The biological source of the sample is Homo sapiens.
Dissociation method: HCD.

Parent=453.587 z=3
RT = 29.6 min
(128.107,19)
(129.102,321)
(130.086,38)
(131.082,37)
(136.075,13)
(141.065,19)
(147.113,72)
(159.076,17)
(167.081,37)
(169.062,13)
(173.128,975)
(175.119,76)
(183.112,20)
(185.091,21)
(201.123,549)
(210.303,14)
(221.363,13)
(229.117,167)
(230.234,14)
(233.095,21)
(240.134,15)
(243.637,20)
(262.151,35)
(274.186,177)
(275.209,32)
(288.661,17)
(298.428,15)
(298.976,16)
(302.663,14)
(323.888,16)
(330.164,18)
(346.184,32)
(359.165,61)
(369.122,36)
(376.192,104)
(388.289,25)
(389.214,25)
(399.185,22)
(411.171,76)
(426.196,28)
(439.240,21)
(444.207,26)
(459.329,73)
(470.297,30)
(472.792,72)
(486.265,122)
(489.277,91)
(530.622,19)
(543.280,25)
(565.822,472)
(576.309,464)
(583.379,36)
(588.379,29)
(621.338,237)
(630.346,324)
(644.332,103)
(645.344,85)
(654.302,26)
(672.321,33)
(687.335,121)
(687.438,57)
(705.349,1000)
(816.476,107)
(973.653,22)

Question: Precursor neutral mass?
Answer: The value is 1357.739 Da, the product of (m/z − 1.00728) and 3.

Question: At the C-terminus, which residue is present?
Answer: Lysine, K.

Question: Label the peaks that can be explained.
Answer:
129.102: y(1)-18
130.086: y(1)-17
147.113: y(1)
201.123: a(2)
229.117: b(2)
275.209: y(2)
388.289: y(3)
444.207: int EGEK
459.329: y(4)
472.792: y(8)^2
543.280: b(5)
565.822: y(10)^2
588.379: y(5)
621.338: y(11)-18^2
630.346: y(11)^2
654.302: b(6)-18
672.321: b(6)
687.438: y(6)
816.476: y(7)

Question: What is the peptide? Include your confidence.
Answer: VEGEKEVEALKK
Conf.: 99%

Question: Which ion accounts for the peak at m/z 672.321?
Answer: m/z 672.321 represents b(6), namely the first 6 residues (VEGEKE), charge 1+.

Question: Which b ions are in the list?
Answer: b2, b5 and b6.

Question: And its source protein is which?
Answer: BCL2/adenovirus E1B 19 kDa protein-interacting protein 3-like (BNIP3L, O60238), residues 125 to 136.

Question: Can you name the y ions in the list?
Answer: y1, y2, y3, y4, y5, y6, y7, y8, y10 and y11.